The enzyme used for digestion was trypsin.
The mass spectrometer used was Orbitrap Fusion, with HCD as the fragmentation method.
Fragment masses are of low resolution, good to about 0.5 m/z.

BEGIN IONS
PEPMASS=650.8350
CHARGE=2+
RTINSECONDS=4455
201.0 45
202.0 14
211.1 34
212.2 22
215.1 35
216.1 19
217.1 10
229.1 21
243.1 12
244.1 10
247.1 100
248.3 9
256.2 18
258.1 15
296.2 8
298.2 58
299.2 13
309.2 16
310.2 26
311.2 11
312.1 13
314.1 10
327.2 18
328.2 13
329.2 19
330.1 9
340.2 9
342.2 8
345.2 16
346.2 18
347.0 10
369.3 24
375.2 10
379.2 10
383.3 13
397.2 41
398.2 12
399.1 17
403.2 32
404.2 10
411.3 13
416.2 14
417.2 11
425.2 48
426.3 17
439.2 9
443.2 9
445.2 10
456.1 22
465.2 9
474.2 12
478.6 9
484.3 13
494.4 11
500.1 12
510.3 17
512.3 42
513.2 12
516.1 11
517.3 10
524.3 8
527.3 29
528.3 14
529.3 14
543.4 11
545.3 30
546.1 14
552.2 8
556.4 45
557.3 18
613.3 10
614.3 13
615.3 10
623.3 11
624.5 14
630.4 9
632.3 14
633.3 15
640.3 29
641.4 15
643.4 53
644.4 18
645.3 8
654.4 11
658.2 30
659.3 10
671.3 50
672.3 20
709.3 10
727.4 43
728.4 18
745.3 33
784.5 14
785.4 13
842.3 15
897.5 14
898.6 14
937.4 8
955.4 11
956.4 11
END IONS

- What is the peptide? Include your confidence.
  ESQEALSPLVDL
Posterior probability: 0.99

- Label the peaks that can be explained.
  247.1: y2, 643.4: y6, 556.4: y5, 727.4: b7-H2O, 745.3: b7, 545.3: b5, 658.2: b6, 640.3: b6-H2O, 527.3: b5-H2O, 456.1: b4-H2O, 644.4: y6 13C, 728.4: b7-H2O 13C, 557.3: y5 13C, 346.2: y3, 327.2: b3-H2O, 345.2: b3, 641.4: b6-H2O 13C, 842.3: b8, 546.1: b5 13C, 474.2: b4, 955.4: b9, 659.3: b6 13C, 937.4: b9-H2O

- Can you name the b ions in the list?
  b3, b4, b5, b6, b7, b8 and b9.